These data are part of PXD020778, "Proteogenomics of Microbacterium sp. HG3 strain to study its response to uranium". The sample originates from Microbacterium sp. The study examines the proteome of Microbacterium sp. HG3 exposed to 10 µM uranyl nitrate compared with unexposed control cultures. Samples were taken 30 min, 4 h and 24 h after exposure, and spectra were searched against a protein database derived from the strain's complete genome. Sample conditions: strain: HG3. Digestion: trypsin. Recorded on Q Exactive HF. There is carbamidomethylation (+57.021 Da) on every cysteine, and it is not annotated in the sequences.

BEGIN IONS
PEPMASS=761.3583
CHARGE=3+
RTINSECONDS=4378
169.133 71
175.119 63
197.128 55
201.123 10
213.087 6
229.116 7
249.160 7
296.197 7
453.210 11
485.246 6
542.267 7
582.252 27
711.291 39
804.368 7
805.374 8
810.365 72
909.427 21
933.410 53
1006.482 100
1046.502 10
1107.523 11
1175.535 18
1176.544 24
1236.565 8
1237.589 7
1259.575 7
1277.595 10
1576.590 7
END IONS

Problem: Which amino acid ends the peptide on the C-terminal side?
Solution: Arginine, written R.

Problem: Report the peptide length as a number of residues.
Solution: It contains 19 residues.

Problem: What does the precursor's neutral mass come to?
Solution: That works out to 2281.053 Da: (m/z − 1.00728) × 3.

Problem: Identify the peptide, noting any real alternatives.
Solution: YLAHGFDEIETPVVEEYDR - 0.99

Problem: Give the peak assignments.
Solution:
* 1006.482 = y8
* 810.365 = y6
* 169.133 = PV-CO internal
* 175.119 = y1
* 197.128 = PV internal
* 933.410 = b8
* 711.291 = y5
* 582.252 = y4
* 1176.544 = b10 M+1
* 909.427 = y7
* 1175.535 = b10
* 453.210 = y3
* 1107.523 = y9
* 201.123 = VE-CO internal
* 1046.502 = b9
* 1236.565 = y10
* 249.160 = a2
* 804.368 = b7
* 296.197 = PVV internal
* 229.116 = VE internal
* 542.267 = b5
* 485.246 = b4

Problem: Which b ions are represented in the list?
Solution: b4, b5, b7, b8, b9 and b10.